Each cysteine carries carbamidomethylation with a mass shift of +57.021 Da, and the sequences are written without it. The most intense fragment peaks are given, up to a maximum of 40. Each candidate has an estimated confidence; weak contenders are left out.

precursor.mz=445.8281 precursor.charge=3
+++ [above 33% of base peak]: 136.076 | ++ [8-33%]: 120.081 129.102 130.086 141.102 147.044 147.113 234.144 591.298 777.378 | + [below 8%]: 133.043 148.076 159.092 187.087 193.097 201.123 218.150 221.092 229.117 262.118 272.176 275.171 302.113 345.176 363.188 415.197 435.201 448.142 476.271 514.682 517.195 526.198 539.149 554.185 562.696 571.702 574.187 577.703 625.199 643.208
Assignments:
147.113: y1 +K
218.150: y2 +A
275.171: y3 +G
435.201: y4 +C
574.187: y5 +D[Cation:Al]
514.682: y8++ +FFC
221.092: b2 +YG
129.102: y1-H2O
130.086: y1-NH3
201.123: y2-NH3
577.703: y10-H2O++
193.097: a2
120.081: immonium F
133.043: immonium C(cam)
136.076: immonium Y
Suggested sequence: YGSFFCDCGAK with an aluminium ion in place of three protons (+23.958 Da) (unlocalised), 0.90

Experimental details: The proteins were cleaved with trypsin. Data were collected with HCD fragmentation on Orbitrap Exploris 480.